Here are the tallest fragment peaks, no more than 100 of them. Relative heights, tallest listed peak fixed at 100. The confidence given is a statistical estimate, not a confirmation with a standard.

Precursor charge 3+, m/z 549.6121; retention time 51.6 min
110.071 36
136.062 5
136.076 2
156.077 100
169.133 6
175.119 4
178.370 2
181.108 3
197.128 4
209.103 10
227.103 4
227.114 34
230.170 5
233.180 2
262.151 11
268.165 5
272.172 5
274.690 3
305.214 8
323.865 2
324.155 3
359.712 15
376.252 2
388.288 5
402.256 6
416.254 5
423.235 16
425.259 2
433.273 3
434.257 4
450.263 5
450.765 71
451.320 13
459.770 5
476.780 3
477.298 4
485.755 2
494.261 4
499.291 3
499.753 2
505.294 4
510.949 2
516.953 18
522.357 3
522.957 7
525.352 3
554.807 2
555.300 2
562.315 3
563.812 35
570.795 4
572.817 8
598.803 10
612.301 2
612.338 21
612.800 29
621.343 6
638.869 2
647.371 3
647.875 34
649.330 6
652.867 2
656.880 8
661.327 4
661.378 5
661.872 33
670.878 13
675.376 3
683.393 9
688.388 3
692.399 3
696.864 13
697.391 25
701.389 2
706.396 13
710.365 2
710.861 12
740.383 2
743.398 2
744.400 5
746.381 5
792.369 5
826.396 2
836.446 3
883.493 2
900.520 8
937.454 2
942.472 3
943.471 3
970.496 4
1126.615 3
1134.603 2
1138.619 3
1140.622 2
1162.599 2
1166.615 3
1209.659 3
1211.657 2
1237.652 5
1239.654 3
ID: [TMTpro]-QERLS[Phospho]PEPVAH [99%]
Molecular formula: C62[13C]7H113N18[15N]2O24P; Theoretical neutral mass: 1645.8150 Da; Explained intensity: 63%; Bond coverage: 9 of 10; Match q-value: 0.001; Protein match: Smad nuclear-interacting protein 1 (Snip1, Q8BIZ6); Species: Mus musculus; Observed mass: 1645.814 Da; Residues the ladder does not order: P6-E7
Annotated peaks: [(156.077, "y1+"), (450.765, "b5-H3PO4++"), (110.071, "immonium H"), (563.812, "b7-H3PO4++"), (227.114, "y2+"), (661.872, "b9-H3PO4++"), (612.800, "b7++"), (697.391, "b10-H3PO4++"), (612.338, "b8-H3PO4++"), (516.953, "parent-H3PO4+++"), (423.235, "y4+"), (359.712, "b3++"), (710.861, "b9++"), (209.103, "y2-H2O+"), (900.520, "b5-H3PO4+"), (305.214, "whole tag"), (649.330, "y6+"), (169.133, "internal-PV-CO"), (416.254, "b4++"), (746.381, "b10++"), (268.165, "internal-PVA"), (661.327, "b8++"), (197.128, "internal-PV"), (227.103, "internal-PE"), (494.261, "internal-PEPVA"), (433.273, "b1+"), (562.315, "b2+"), (499.291, "b6-H3PO4++"), (1126.615, "b7-H3PO4+"), (324.155, "internal-PEP"), (499.753, "b5++"), (701.389, "b3-NH3+")]

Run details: Sample source (organism): Mus musculus. Sample conditions: material: pancreas tissue; extract: phosphopeptide enrichment (Fe-NTA). Enzyme: trypsin. Instrument: Orbitrap Fusion Lumos (fragmentation by HCD).